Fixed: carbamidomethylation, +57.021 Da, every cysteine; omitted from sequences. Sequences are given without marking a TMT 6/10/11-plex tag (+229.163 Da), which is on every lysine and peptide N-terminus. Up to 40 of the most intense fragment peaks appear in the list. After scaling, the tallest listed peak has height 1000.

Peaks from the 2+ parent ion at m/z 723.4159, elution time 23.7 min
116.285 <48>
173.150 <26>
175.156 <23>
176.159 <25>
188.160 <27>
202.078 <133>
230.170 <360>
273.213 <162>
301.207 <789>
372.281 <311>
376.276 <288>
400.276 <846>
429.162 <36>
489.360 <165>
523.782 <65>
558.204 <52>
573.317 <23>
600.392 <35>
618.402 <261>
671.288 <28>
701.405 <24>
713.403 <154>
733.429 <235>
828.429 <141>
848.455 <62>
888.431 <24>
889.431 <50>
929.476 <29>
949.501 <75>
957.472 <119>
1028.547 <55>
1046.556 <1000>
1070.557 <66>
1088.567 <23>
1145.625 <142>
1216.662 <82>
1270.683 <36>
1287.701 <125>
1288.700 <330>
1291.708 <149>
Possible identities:
1) AVPTDDEIK (prob. 99%)
Modifications: only the fixed ones; Calculated mass: 1444.8179 Da; Precursor error: -0.5 ppm; Bonds covered: 8 of 8; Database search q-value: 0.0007; Precursor neutral mass: 1444.817 Da
Ions assigned: tag ion 230.170 | a1 273.213 | b1 301.207 | a2 372.281 | y1 376.276 | b2 400.276 | PTDD internal 429.162 | y2 489.360 | y7 2+ 523.782 | PTDDE internal 558.204 | y8 2+ 573.317 | y3-H2O 600.392 | y3 618.402 | PTDDEI internal 671.288 | b5 713.403 | y4 733.429 | b6 828.429 | y5 848.455 | a7 929.476 | y6 949.501 | b7 957.472 | y7-H2O 1028.547 | y7 1046.556 | b8 1070.557 | y8 1145.625

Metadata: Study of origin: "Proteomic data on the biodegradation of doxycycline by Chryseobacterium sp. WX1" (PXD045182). Sample origin: Chryseobacterium sp. P567. Conditions of this sample: strain: WX1; material: cells; time: 24 h; medium: doxycycline degradation medium. Digest: trypsin. The fragmentation method was HCD, and the measurements were made on Orbitrap Exploris 480.